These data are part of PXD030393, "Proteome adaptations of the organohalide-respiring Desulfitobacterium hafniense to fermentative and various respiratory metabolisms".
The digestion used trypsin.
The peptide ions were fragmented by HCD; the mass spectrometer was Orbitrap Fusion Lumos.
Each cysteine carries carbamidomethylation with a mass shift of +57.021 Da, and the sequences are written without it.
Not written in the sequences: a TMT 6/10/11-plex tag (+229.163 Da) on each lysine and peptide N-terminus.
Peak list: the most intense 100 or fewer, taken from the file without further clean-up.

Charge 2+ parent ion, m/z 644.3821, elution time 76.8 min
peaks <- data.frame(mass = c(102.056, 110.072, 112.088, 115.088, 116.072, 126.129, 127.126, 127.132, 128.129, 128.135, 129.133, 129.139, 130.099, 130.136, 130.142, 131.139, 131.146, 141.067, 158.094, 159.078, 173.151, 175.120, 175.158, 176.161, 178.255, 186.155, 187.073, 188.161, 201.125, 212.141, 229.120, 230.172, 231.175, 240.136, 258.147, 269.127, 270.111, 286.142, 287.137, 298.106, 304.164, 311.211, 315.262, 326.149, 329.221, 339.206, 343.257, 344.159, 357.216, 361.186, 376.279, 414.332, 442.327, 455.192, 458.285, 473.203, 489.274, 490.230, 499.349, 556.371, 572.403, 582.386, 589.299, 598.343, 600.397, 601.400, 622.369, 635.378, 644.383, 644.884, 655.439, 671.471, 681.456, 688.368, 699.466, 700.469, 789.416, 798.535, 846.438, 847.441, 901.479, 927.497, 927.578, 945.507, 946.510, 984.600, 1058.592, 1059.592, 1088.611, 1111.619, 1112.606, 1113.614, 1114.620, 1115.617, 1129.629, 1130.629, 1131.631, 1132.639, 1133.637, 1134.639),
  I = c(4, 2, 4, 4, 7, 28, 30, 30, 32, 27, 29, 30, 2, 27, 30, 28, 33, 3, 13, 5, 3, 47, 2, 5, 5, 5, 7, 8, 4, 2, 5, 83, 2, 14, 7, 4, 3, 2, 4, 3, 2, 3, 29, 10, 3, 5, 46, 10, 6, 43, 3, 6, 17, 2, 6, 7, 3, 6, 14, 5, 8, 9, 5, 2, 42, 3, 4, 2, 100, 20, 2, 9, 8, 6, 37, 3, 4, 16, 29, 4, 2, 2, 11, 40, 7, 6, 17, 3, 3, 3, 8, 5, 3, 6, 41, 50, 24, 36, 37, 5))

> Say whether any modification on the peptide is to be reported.
No, none.

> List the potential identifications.
1. LVGTVVEGER: 99%

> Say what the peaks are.
175.120 y1 +R, 304.164 y2 +E, 361.186 y3 +G, 490.230 y4 +E, 589.299 y5 +V, 688.368 y6 +V, 789.416 y7 +T, 846.438 y8 +G, 945.507 y9 +V, 343.257 b1 +L, 442.327 b2 +V, 499.349 b3 +G, 600.397 b4 +T, 699.466 b5 +V, 798.535 b6 +V, 927.578 b7 +E, 984.600 b8 +G, 158.094 y1-NH3, 287.137 y2-NH3, 344.159 y3-NH3, 473.203 y4-NH3, 927.497 y9-H2O, 582.386 b4-H2O, 681.456 b5-H2O, 315.262 a1, 414.332 a2, 572.403 a4, 671.471 a5, 635.378 parent-H2O 2+, 644.383 parent 2+, 141.067 internal GT-H2O, 159.078 internal GT, 187.073 internal EG, 201.125 internal TV, 229.120 internal VE, 240.136 internal VGT-H2O, 258.147 internal VGT, 286.142 internal VEG, 357.216 internal VGTV, 102.056 immonium E, 112.088 immonium R-NH3, 230.172 cleaved tag, 126.129 reporter, 127.126 reporter, 127.132 reporter, 128.129 reporter, 128.135 reporter, 129.133 reporter, 129.139 reporter, 130.136 reporter, 130.142 reporter, 131.139 reporter, 131.146 reporter, 231.175 cleaved tag 13C, 601.400 b4 13C, 644.884 parent 2+ 13C, 700.469 b5 13C, 847.441 y8 13C, 946.510 y9 13C

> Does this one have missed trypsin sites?
There are none.

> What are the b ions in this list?
b1, b2, b3, b4, b5, b6, b7 and b8.

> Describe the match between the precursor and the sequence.
The theoretical m/z is 644.3771, which gives an error of +7.7 ppm.